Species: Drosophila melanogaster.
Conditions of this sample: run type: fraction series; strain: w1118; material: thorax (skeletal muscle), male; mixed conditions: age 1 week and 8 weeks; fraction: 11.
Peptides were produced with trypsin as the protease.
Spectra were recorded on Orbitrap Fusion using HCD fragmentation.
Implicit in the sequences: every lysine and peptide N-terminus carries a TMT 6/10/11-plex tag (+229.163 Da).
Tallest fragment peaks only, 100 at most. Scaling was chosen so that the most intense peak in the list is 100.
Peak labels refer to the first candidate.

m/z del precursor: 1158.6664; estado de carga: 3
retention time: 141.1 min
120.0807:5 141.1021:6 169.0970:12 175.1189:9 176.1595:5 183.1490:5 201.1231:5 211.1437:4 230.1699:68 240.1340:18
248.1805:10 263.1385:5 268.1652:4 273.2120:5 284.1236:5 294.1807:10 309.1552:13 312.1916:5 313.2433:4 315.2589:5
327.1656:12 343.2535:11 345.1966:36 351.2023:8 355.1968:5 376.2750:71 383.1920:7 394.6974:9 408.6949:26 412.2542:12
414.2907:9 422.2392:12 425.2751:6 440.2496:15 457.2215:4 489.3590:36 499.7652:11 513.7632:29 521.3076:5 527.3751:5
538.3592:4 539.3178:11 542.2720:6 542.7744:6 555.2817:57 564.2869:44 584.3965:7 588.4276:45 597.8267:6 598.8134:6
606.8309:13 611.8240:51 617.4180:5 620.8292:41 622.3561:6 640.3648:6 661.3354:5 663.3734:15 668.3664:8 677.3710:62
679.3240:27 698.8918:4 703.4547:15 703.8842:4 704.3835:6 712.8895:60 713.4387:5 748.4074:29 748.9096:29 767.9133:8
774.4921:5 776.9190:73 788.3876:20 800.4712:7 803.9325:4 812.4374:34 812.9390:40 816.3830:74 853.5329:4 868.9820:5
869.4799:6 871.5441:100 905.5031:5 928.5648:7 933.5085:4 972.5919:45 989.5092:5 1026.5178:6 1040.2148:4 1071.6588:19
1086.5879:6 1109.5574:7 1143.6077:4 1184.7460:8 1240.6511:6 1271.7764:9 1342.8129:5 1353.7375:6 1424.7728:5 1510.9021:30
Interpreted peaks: 376.2750 is y(1) +K; 489.3590 is y(2) +I; 588.4276 is y(3) +V; 703.4547 is y(4) +D; 774.4921 is y(5) +A; 871.5441 is y(6) +P; 972.5919 is y(7) +T; 1071.6588 is y(8) +V; 1184.7460 is y(9) +L; 1271.7764 is y(10) +S; 1342.8129 is y(11) +A; 1510.9021 is y(13) +PA; 345.1966 is b(1) +D; 679.3240 is b(4) +GYN; 816.3830 is b(5) +H; 408.6949 is b(5)^2+; 457.2215 is b(6)^2+ +P; 1026.5178 is b(7) +L; 513.7632 is b(7)^2+; 564.2869 is b(8)^2+ +T; 1240.6511 is b(9) +L; 620.8292 is b(9)^2+; 1353.7375 is b(10) +L; 677.3710 is b(10)^2+; 1424.7728 is b(11) +A; 712.8895 is b(11)^2+; 748.4074 is b(12)^2+ +A; 776.9190 is b(13)^2+ +G; 812.4374 is b(14)^2+ +A; 868.9820 is b(15)^2+ +I; 853.5329 is y(6)-H2O; 1109.5574 is b(8)-H2O; 555.2817 is b(8)-H2O^2+; 611.8240 is b(9)-H2O^2+; 668.3664 is b(10)-H2O^2+; 703.8842 is b(11)-H2O^2+; 704.3835 is b(11)-NH3^2+; 767.9133 is b(13)-H2O^2+; 788.3876 is a(5); 141.1021 is internal-PA-CO; 169.0970 is internal-PA; 183.1490 is internal-PL-CO; 201.1231 is internal-SL; 211.1437 is internal-PL; 240.1340 is internal-PAA; 268.1652 is internal-VPA; 284.1236 is internal-PAD; 294.1807 is internal-PLT-H2O; 312.1916 is internal-PLT; 327.1656 is internal-PAAS; 383.1920 is internal-PADV; 425.2751 is internal-PLTL; 440.2496 is internal-PAASL; 538.3592 is internal-PLTLL; 539.3178 is internal-PAASLV; 230.1699 is tag ion; 748.9096 is b(12)^2+ iso1; 812.9390 is b(14)^2+ iso1; 869.4799 is b(15)^2+ iso1
Candidates: {"DGYNHPLTLLAAGAIAGVPAASLVTPADVIK": "99%"}
Mods: only the fixed ones | Elemental formula: C153[13C]8H263N37[15N]2O45 | Residues whose order the peaks leave open: G2-N4, A16-V18, P19-A20